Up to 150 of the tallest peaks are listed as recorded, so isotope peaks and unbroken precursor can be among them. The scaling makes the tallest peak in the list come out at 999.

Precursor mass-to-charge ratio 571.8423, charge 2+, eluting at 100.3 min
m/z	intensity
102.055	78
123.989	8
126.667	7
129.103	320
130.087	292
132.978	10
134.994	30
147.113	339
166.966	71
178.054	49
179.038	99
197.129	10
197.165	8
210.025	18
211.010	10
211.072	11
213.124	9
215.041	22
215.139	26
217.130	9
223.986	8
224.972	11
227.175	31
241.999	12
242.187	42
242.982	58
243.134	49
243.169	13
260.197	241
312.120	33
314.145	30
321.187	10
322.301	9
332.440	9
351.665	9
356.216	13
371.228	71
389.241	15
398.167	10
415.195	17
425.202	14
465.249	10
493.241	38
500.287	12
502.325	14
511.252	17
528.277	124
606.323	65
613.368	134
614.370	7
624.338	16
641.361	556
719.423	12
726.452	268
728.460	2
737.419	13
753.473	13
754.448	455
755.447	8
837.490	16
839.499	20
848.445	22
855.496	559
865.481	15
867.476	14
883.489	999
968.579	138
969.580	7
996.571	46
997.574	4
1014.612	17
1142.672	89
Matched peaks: Imm-E 102.055 | y1-H2O 129.103 | y1-NH3 130.087 | y1 147.113 | int TL-H2O 197.129 | int TL 215.139 | int LL 227.175 | y2-H2O 242.187 | int LE 243.134 | y2-NH3 243.169 | y2 260.197 | b2 314.145 | b5^2 321.187 | int LLE 356.216 | y3-H2O 371.228 | y3 389.241 | b3-NH3 398.167 | b3 415.195 | a4 500.287 | y4 502.325 | b4-NH3 511.252 | b4 528.277 | a5 613.368 | a5 iso1 614.370 | b5-NH3 624.338 | b5 641.361 | a6 726.452 | b6-NH3 737.419 | b6 754.448 | b6 iso1 755.447 | a7 855.496 | b7-H2O 865.481 | b7 883.489 | a8 968.579 | a8 iso1 969.580 | b8 996.571 | b8 iso1 997.574 | p 1142.672
Peptide candidates:
#1 (ac)-RDTLLLELK	favoured, 75%
#2 anything else	outside chance, 25%
Neutral mass: 1141.670 Da

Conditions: Peptides were generated by digestion with trypsin. Note that the instrument was Q Exactive HF.